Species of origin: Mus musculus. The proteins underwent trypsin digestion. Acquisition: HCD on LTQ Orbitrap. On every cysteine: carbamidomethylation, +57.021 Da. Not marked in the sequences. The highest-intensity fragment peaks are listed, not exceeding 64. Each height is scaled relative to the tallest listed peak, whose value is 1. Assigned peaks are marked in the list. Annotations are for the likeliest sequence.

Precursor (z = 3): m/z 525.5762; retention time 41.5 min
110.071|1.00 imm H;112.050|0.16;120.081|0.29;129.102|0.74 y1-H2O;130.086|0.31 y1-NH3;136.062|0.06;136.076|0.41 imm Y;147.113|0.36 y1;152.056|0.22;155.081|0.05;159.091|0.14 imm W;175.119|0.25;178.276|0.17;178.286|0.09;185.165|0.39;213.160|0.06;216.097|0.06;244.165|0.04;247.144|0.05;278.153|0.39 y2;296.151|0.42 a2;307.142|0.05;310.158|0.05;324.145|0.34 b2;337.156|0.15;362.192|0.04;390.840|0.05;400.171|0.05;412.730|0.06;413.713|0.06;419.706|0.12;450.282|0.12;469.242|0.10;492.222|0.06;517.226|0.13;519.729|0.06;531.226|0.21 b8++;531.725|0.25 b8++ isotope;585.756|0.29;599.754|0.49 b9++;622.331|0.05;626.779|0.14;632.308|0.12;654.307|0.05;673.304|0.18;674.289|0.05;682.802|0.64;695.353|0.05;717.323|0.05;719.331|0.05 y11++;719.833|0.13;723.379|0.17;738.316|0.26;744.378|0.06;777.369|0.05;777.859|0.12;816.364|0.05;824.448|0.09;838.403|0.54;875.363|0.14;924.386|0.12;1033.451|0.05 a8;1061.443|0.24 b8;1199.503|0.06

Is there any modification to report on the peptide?
No, nothing to report.

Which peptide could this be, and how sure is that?
HWSDSRYEHVMK
How sure: very high

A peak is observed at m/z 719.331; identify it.
Ion y11++ is the peak at m/z 719.331: the last 11 residues (WSDSRYEHVMK), charge 2+.